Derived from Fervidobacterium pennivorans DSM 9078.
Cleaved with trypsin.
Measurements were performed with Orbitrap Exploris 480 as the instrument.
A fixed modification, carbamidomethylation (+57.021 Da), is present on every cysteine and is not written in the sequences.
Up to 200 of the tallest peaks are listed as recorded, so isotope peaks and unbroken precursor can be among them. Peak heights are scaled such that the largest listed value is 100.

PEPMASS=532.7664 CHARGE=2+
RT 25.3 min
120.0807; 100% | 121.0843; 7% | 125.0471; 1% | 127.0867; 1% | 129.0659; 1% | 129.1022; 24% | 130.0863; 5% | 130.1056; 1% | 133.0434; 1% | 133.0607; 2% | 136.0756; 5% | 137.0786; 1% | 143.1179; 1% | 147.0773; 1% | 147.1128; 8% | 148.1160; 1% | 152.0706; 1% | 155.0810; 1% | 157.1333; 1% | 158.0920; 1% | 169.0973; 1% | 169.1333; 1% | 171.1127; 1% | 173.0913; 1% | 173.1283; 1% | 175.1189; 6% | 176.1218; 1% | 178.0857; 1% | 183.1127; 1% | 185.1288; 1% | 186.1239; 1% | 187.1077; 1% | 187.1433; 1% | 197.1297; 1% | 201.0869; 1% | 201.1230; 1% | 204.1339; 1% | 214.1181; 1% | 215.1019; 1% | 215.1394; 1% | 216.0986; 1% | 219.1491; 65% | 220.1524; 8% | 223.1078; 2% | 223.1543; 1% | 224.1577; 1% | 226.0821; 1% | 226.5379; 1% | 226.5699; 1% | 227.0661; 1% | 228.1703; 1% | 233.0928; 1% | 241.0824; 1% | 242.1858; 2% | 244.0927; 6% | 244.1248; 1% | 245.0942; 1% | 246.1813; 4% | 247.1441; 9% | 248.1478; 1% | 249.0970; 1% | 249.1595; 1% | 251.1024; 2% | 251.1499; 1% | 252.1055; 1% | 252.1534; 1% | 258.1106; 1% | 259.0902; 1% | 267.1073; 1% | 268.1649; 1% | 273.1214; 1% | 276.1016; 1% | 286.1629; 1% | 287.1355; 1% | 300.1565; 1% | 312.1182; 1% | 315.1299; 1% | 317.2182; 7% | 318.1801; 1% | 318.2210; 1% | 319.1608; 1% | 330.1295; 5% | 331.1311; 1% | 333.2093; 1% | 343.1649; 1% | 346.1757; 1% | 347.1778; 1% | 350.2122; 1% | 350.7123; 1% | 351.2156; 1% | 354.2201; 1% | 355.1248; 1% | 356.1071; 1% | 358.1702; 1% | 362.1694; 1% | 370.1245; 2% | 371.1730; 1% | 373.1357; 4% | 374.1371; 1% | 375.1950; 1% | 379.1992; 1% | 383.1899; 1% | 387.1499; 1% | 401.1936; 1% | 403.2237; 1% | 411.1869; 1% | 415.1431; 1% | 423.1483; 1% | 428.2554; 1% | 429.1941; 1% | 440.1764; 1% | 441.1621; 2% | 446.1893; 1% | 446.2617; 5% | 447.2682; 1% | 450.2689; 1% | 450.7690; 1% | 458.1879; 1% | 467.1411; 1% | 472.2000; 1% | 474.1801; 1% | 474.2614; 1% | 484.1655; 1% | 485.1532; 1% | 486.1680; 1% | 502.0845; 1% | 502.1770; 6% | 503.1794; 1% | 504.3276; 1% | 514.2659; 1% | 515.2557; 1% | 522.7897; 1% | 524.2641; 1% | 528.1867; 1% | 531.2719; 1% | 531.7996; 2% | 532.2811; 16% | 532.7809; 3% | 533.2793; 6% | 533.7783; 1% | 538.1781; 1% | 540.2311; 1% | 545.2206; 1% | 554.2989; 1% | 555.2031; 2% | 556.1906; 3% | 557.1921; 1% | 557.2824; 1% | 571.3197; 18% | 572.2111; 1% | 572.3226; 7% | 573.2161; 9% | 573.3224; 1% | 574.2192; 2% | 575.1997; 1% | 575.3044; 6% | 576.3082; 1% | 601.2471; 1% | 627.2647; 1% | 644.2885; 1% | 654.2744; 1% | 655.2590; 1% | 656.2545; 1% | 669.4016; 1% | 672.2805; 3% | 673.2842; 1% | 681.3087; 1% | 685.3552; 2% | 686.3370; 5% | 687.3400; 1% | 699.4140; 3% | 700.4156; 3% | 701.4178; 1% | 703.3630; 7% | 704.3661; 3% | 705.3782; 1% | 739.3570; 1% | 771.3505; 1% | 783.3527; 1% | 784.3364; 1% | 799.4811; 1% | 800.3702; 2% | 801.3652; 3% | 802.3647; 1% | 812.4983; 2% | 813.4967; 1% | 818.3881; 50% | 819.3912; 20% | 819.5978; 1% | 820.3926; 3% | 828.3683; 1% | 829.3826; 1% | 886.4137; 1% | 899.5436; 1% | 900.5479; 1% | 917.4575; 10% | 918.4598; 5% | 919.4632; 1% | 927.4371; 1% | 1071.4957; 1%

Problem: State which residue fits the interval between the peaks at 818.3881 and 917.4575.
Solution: For a gap of 99.0694, the match is valine (V), with residue mass 99.0684.

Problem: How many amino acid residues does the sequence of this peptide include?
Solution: Residues: 9.

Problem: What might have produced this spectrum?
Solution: FVDQEEAVK
Est. probability: 0.99

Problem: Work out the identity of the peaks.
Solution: imm(F) at 120.0807 | imm(F) M+1 at 121.0843 | y(1)-H2O at 129.1022 | y(1)-NH3 at 130.0863 | y(1)-H2O M+1 at 130.1056 | internal AV-CO at 143.1179 | y(1) at 147.1128 | y(1) M+1 at 148.1160 | internal AV at 171.1127 | internal EA-CO at 173.0913 | internal VD-CO at 187.1077 | internal EA at 201.0869 | internal VD at 215.1019 | internal DQ-CO at 216.0986 | a(2) at 219.1491 | a(2) M+1 at 220.1524 | y(2)-H2O at 228.1703 | internal EE-H2O at 241.0824 | internal DQ at 244.0927 | internal DQ M+1 at 245.0942 | y(2) at 246.1813 | b(2) at 247.1441 | b(2) M+1 at 248.1478 | internal QE at 258.1106 | internal EE at 259.0902 | internal EAV at 300.1565 | internal EEA-H2O at 312.1182 | y(3) at 317.2182 | y(3) M+1 at 318.2210 | internal EEA at 330.1295 | internal EEA M+1 at 331.1311 | internal DQE-H2O at 355.1248 | b(3) at 362.1694 | internal DQE at 373.1357 | internal DQE M+1 at 374.1371 | internal QEE at 387.1499 | y(4) at 446.2617 | y(4) M+1 at 447.2682 | internal QEEA at 458.1879 | internal DQEE at 502.1770 | internal DQEE M+1 at 503.1794 | y(5) at 575.3044 | y(5) M+1 at 576.3082 | y(6)-H2O at 685.3552 | y(6)-NH3 at 686.3370 | y(6)-NH3 M+1 at 687.3400 | y(6) at 703.3630 | y(6) M+1 at 704.3661 | y(7)-NH3 at 801.3652 | y(7)-NH3 M+1 at 802.3647 | y(7) at 818.3881 | y(7) M+1 at 819.3912 | y(7) M+2 at 820.3926 | y(8) at 917.4575 | y(8) M+1 at 918.4598 | y(8) M+2 at 919.4632

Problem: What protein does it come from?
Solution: ATPase with chaperone activity, ATP-binding subunit (Ferpe_0227, H9UA35), residues 450 to 458.